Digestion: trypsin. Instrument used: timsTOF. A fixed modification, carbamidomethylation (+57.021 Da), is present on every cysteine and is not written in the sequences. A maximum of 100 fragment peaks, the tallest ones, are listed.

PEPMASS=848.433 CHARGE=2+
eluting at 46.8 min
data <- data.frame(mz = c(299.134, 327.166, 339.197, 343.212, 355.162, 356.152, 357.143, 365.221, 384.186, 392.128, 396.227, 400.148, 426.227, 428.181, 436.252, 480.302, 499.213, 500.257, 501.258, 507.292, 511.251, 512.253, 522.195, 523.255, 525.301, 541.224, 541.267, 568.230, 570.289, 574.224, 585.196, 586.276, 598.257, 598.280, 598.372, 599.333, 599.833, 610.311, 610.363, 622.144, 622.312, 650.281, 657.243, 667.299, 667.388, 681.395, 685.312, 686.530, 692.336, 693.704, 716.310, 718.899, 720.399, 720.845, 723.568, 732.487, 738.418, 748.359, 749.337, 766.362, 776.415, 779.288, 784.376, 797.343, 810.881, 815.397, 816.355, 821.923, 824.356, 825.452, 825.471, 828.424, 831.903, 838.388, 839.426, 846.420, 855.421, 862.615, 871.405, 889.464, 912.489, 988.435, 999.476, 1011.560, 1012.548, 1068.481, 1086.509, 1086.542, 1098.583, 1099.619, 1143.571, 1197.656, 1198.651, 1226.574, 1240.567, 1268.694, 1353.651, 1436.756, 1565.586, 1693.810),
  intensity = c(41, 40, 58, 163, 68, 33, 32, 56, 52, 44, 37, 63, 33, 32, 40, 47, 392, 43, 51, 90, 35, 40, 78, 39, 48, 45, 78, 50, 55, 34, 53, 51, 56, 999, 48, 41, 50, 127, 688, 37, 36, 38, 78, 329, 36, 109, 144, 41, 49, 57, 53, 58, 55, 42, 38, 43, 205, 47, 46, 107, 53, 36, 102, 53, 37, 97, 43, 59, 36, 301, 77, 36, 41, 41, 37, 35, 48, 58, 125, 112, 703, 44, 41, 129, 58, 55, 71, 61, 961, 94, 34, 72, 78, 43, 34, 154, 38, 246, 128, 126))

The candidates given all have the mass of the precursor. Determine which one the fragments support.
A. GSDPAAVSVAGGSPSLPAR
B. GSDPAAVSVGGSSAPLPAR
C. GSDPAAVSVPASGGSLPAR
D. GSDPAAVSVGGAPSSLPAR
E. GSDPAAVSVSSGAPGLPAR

E: GSDPAAVSVSSGAPGLPAR. Matches (b and y ions) = 18 for A, 17 for B, 17 for C, 17 for D and 23 for E.

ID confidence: 0.99
Ions assigned: [(343.212, "y3"), (355.162, "int DPAA"), (357.143, "b4"), (428.181, "b5"), (436.252, "int PGLPA"), (499.213, "b6"), (525.301, "int PAAVSV"), (570.289, "a7"), (598.280, "b7"), (599.333, "y13++"), (599.833, "y13++ 13C"), (610.363, "y6"), (667.299, "b8-H2O"), (681.395, "y7"), (685.312, "b8"), (718.899, "y16++"), (738.418, "y8"), (766.362, "b9-H2O"), (776.415, "y17++"), (784.376, "b9"), (825.452, "y9"), (839.426, "prec-H2O++"), (871.405, "b10"), (912.489, "y10"), (1011.560, "y11"), (1068.481, "b13-H2O"), (1086.509, "b13"), (1098.583, "y12"), (1197.656, "y13"), (1198.651, "y13 13C"), (1240.567, "b15"), (1268.694, "y14"), (1353.651, "b16")]